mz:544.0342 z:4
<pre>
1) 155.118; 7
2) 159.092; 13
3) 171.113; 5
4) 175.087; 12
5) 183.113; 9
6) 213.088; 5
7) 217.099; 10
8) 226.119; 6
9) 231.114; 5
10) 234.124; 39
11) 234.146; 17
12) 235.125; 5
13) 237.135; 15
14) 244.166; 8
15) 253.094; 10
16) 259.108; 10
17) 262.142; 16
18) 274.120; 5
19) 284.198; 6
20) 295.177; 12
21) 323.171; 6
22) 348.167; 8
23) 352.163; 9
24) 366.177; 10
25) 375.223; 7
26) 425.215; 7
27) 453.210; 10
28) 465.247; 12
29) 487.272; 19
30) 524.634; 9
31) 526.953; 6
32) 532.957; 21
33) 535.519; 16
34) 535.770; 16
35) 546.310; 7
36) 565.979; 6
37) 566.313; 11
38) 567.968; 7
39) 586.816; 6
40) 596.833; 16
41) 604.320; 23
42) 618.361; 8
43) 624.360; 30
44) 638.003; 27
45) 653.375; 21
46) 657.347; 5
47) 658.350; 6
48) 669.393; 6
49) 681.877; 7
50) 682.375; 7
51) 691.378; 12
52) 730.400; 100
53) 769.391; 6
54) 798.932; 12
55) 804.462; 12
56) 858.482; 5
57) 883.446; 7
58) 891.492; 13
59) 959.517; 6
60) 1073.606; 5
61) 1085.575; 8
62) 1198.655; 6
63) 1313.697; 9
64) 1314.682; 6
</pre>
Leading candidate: NFTDVHPDYGARIQALLDK (fairly confident, 90%)
Modifications: none
Formula: C97H149N27O30
Mass error: +5.2 ppm
Bond coverage: 8 of 18
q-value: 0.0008
Source protein: Catalase (Cat, P24270)
Taxon: Mus musculus
Residues whose order the peaks leave open: N1-T3, Y9-L16, D18-K19
Annotated peaks:
213.088: internal PD
234.124: a2+
237.135: internal VH
262.142: y2+
352.163: internal DVH
375.223: y3+
453.210: internal TDVH
487.272: y13+++
532.957: y14+++
565.979: y15+++
566.313: y15+++ M+1
604.320: y16+++
624.360: y11++
638.003: b17+++
669.393: y6-H2O+
681.877: y12++
682.375: y12++ M+1
730.400: y13++
798.932: y14++

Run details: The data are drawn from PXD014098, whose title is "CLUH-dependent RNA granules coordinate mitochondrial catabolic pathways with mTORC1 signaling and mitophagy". Taxon: Mus musculus. The protein sample was treated with trypsin for digestion. Acquisition: HCD on Q Exactive.